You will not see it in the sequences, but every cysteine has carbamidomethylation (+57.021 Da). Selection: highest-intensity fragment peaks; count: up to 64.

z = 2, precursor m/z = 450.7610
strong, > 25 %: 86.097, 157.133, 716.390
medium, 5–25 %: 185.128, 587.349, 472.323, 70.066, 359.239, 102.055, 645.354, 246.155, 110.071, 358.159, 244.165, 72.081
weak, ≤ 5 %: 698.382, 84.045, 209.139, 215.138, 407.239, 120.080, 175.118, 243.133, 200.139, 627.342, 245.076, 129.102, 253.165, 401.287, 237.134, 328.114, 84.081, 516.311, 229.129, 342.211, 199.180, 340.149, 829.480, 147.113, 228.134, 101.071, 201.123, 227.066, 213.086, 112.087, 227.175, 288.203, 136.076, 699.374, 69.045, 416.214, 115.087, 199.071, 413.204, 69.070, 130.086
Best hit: ALEDLLRA
Probability: 0.99
Not ruled out: none found
Modified residues: none; Molecular formula: C39H69N11O13; Explained intensity: 77%; Bond coverage: 6 of 7; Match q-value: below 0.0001; From protein: Beta-adaptin appendage C-terminal subdomain domain-containing protein (PtAP1/2beta, B7S4C6); Taxon: Phaeodactylum tricornutum; Observed mass: 899.507 Da; Order taken from the database: R7-A8
Marked peaks:
86.097  Imm-L/I
157.133  a2
716.390  y6
185.128  b2
587.349  y5
472.323  y4
359.239  y3
102.055  Imm-E
246.155  y2
358.159  internal-LED
698.382  y6-18
84.045  Imm-E-18
215.138  internal-LE-28
243.133  internal-LE
245.076  internal-ED
229.129  y2-17
342.211  y3-17
199.180  internal-LL-28
340.149  internal-LED-18
829.480  y7
227.066  internal-ED-18
112.087  Imm-R-17
227.175  internal-LL

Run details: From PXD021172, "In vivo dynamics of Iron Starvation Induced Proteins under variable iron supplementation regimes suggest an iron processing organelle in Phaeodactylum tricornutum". Organism: Phaeodactylum tricornutum. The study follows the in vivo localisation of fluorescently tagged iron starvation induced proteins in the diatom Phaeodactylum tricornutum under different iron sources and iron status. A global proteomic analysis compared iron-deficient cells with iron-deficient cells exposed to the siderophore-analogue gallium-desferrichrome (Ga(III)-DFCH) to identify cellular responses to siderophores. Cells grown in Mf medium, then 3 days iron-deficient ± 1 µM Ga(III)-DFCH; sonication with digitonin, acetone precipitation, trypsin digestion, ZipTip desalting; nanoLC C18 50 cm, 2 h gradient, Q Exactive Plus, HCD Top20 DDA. The sample: material: cells. The proteins had been digested by trypsin. Measurements were performed with Q Exactive Plus as the instrument.